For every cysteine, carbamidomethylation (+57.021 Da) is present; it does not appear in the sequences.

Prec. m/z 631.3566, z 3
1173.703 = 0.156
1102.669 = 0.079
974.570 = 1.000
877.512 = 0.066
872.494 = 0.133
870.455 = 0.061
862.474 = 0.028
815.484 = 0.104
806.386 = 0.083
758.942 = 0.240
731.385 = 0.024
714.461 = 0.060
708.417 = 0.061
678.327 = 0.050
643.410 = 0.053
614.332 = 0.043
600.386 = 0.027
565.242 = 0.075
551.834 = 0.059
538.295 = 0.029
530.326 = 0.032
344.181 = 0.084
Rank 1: FDITEIAKPYALELLR
Estimated confidence: very strong, 99%
Bond coverage: 10 of 15; Precursor neutral mass: 1891.048 Da; Residues whose order the peaks leave open: F1-D2, E5-I6, E13-R16
Peaks accounted for:
344.181 → internal ITE
530.326 → y(4)+
551.834 → y(9)++
643.410 → y(5)+
708.417 → y(12)++
714.461 → y(6)+
758.942 → y(13)++
815.484 → y(14)++
877.512 → y(7)+
974.570 → y(8)+
1102.669 → y(9)+
1173.703 → y(10)+

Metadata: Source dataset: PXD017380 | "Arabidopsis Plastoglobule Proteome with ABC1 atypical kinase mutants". The sample was taken from Arabidopsis thaliana. Sample conditions: strain: Col-0; time: 2.5 weeks growth; medium: soil, 16 hour photoperiod. Digest: trypsin. Mass spectrometer used: Q Exactive.